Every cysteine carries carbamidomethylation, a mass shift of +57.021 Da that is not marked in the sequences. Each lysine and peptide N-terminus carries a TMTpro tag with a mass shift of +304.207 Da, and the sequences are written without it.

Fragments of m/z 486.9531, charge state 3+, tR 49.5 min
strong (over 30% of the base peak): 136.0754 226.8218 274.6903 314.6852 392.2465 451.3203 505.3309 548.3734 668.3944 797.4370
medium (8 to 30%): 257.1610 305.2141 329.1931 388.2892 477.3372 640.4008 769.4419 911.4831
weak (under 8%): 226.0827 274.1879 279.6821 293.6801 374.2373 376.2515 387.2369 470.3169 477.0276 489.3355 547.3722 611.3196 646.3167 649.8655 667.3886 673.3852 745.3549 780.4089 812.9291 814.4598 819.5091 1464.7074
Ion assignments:
m/z 136.0754: imm Y
m/z 274.6903: y2++
m/z 305.2141: tag ion
m/z 392.2465: b1
m/z 451.3203: y1
m/z 477.3372: a2
m/z 505.3309: b2
m/z 548.3734: y2
m/z 640.4008: a3
m/z 668.3944: b3
m/z 769.4419: a4
m/z 797.4370: b4
m/z 911.4831: b5
Best match: SIYENPK (99%)
PTMs: only the fixed ones; Precursor mass error: -0.0 ppm; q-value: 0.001; Organism: Bdellovibrio bacteriovorus; Precursor neutral mass: 1457.837 Da; Residues the ladder does not order: none

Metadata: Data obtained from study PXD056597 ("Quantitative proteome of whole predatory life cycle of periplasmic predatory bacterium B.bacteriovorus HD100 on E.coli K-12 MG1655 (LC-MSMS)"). This one is from Bdellovibrio bacteriovorus HD100. Sample conditions: strain: HD100 and K-12 MG1655; material: cell pellet; genotype: wild type; medium: Ca/HEPES buffer. Digestion of the proteins employed trypsin. The instrument was Orbitrap Fusion Lumos.